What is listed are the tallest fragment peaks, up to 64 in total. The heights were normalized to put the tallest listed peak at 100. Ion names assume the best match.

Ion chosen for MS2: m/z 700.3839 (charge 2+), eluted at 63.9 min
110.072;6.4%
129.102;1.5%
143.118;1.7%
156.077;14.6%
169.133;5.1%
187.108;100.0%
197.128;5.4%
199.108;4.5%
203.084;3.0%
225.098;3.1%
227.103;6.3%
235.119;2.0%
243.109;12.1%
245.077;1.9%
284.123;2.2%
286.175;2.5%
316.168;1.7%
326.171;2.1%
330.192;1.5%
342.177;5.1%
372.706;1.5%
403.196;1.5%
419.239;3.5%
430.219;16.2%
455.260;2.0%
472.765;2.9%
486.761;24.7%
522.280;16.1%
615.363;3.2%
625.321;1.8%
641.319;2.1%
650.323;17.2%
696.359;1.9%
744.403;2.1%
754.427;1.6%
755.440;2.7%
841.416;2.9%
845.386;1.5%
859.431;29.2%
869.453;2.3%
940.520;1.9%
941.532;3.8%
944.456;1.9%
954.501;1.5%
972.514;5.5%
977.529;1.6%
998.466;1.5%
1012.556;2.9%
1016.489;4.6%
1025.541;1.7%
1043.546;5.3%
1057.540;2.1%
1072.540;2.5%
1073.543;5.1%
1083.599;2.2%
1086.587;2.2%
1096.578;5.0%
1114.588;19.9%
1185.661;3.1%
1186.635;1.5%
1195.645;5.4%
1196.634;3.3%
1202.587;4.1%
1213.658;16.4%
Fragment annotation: 187.108 -> y2+ +PA | 286.175 -> y3+ +V | 235.119 -> b2+ +HP | 419.239 -> b4+ +IA | 615.363 -> b6+ +PV | 744.403 -> b7+ +E | 372.706 -> b7++ | 859.431 -> b8+ +D | 430.219 -> b8++ | 972.514 -> b9+ +L | 486.761 -> b9++ | 1043.546 -> b10+ +A | 522.280 -> b10++ | 1114.588 -> b11+ +A | 1213.658 -> b12+ +V | 330.192 -> b3-H2O+ | 841.416 -> b8-H2O+ | 954.501 -> b9-H2O+ | 1025.541 -> b10-H2O+ | 1096.578 -> b11-H2O+ | 1195.645 -> b12-H2O+ | 1086.587 -> a11+ | 1185.661 -> a12+ | 169.133 -> internal PV-CO | 197.128 -> internal PV | 245.077 -> internal ED | 326.171 -> internal PVE | 625.321 -> internal PVEDLA | 110.072 -> imm(H)
Proposed peptide: HPIAPVEDLAAVPA
Certainty: firm, 99%
Chemical formula: C64H102N16O19 | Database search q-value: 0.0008 | Measured neutral mass: 1398.753 Da | Specificity: one end was not made by the enzyme | Order taken from the database: H1-P2, I3-A4, P5-V6, P13-A14

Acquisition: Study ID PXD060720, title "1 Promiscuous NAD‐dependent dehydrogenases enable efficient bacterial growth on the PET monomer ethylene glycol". Taxonomy: Paracoccus denitrificans SD1. Conditions of this sample: material: cells. Protease used: trypsin. The mass spectrometer used was Orbitrap Exploris 480, with HCD as the fragmentation method.